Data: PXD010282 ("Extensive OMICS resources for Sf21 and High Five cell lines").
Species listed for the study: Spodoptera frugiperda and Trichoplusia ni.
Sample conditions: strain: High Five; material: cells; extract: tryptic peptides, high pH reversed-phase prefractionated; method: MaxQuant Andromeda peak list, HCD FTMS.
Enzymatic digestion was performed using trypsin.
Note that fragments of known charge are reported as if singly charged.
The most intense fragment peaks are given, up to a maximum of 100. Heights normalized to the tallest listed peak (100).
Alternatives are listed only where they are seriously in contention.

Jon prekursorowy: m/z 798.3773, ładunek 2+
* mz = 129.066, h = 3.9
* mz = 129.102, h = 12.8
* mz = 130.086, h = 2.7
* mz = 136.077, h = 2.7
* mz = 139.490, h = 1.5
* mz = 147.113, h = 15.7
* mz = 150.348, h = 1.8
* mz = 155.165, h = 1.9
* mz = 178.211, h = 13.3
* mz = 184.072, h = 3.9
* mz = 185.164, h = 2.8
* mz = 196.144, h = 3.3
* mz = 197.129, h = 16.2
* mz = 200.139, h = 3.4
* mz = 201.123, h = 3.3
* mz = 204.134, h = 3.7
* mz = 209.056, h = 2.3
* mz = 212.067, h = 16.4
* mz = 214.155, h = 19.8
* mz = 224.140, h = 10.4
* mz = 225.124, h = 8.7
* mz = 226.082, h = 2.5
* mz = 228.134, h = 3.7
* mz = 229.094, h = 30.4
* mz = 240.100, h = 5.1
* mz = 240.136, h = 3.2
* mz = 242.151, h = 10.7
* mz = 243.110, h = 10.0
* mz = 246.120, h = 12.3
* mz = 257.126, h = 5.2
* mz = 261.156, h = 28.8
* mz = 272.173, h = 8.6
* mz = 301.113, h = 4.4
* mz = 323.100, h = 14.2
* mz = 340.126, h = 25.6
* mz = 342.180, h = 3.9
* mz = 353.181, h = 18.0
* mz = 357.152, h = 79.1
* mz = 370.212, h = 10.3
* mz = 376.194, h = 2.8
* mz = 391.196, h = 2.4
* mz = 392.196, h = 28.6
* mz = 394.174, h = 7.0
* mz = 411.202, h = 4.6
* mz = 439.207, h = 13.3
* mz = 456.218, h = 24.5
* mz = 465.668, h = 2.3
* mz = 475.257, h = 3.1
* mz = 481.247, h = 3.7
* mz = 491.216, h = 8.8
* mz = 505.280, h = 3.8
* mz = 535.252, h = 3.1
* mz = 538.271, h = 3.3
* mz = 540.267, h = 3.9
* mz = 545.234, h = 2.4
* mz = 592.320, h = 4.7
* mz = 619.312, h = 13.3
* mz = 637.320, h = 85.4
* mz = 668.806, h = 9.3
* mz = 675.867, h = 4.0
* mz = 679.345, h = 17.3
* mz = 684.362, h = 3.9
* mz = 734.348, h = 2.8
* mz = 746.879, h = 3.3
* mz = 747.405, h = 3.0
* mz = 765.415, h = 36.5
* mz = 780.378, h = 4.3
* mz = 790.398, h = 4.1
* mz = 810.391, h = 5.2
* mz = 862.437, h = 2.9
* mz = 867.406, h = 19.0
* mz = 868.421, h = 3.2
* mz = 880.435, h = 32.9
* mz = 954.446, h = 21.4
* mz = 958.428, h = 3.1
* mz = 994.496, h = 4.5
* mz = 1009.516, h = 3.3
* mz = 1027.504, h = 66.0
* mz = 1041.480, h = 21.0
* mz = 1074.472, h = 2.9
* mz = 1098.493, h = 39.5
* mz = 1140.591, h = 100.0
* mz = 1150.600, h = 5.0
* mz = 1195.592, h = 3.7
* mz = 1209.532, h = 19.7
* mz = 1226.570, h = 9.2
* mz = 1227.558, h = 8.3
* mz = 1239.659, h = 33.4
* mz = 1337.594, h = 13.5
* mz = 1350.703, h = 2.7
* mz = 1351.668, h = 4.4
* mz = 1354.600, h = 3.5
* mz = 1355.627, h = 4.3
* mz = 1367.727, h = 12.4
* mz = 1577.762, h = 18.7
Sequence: QLQQGSSGMSSLMGGK - 0.99
Molecular formula: C63H110N20O24S2
Precursor mass error: -2.7 ppm
Explained intensity: 31%
Bond coverage: 15 of 15
Organism: Trichoplusia ni
Precursor neutral mass: 1594.740 Da
Order not shown by the fragments: none
Annotation:
1098.493	y12
261.156	y3
392.196	y4
954.446	y10
1041.480	y11
214.155	a2
1209.532	y13-NH3
867.406	y9
353.181	b3-NH3
679.345	y7
147.113	y1
1337.594	y14-NH3
129.102	y1-H2O
242.151	b2
224.140	b2-H2O
370.212	b3
668.806	y14-H2O²⁺
1226.570	y13
225.124	b2-NH3
810.391	y8
592.320	y6
505.280	y5
481.247	b4-NH3
204.134	y2
1354.600	y14
538.271	b5-NH3
1074.472	b11-NH3
734.348	y15²⁺
130.086	y1-NH3